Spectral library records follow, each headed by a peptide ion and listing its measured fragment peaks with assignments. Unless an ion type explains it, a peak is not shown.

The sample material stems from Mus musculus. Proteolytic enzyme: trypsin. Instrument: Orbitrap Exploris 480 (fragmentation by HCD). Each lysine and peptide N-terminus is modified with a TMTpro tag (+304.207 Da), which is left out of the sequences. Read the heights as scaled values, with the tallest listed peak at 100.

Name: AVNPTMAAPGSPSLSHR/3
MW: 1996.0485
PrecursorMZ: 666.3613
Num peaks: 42
104.054 17 immonium M
110.072 3 immonium H
155.082 9 PG internal
158.093 2 y1-NH3
171.113 13 PT-CO internal
175.120 14 y1
181.098 24 PT-H2O internal
199.108 4 PT internal
203.086 2 MA internal
214.119 3 VN internal
225.099 3 SH internal
242.114 7 PGS internal
295.152 2 y2-NH3
305.215 2 cleaved tag
312.179 4 y2
348.257 2 a1
348.694 3 y6^2
376.252 17 b1
382.185 3 y3-NH3
383.205 4 y7-H2O^2
399.211 4 y3
447.326 2 a2
469.248 5 y9^2
475.322 25 b2
512.296 4 y4
561.370 4 a3
589.366 100 b3
599.328 4 y5
679.354 3 y6-NH3
696.381 19 y6
769.457 23 b5-H2O
783.414 5 y7
787.467 13 b5
840.436 13 y8
918.509 3 b6
919.475 5 y9-H2O
920.462 6 y9-NH3
937.489 70 y9
989.545 3 b7
1008.526 9 y10
1079.563 8 y11
1210.604 4 y12
P(correct): 99%

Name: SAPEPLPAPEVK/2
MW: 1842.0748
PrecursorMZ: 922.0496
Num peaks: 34
169.098 4 AP internal
183.150 6 PL-CO internal
211.145 2 PL internal
227.103 14 PE internal
305.215 18 cleaved tag
324.156 6 PEP internal
326.172 2 PEV internal
364.253 6 a1
379.235 6 PLPA internal
392.247 46 b1
395.194 4 APEP internal
435.290 16 a2
445.275 12 b2-H2O
451.321 47 y1
463.285 56 b2
550.391 27 y2
560.341 3 b3
605.331 3 PEPLPA internal
661.388 17 a4
679.433 2 y3
689.382 56 b4
776.487 100 y4
786.437 8 b5
847.525 6 y5
871.526 22 a6
881.504 2 b6-H2O
899.519 36 b6
944.578 79 y6
1039.613 3 a8
1057.660 2 y7
1067.608 12 b8
1154.717 14 y8
1293.710 2 b10
1380.810 11 y10
P(correct): 99%

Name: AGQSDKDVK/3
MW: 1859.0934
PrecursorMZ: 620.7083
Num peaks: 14
305.215 66 cleaved tag
348.257 25 a1
376.252 58 b1
433.274 19 b2
451.321 100 y1
549.365 16 y4^2
550.391 64 y2
561.334 21 b3
648.366 11 b4
655.866 44 b7^2
665.419 23 y3
705.400 12 b8^2
742.935 16 y8^2
763.394 55 b5
P(correct): 99%

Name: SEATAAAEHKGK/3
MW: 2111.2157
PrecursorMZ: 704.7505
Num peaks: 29
110.072 19 immonium H
305.215 54 cleaved tag
392.247 20 b1
451.322 19 y1
470.828 18 y3^2
508.343 100 y2
521.291 34 b2
539.357 48 y4^2
592.329 27 b3
639.397 14 y6^2
674.917 17 y7^2
675.367 11 b4-H2O
693.377 35 b4
698.746 10 p-H2O^3
760.959 13 y9^2
764.415 45 b5
796.478 13 y10^2
802.952 26 b10^2
831.464 11 b11^2
835.452 60 b6
861.001 11 y11^2
906.490 38 b7
940.648 27 y3
1035.534 53 b8
1077.708 22 y4
1172.593 26 b9
1206.753 10 y5
1277.785 16 y6
1348.828 12 y7
P(correct): 99%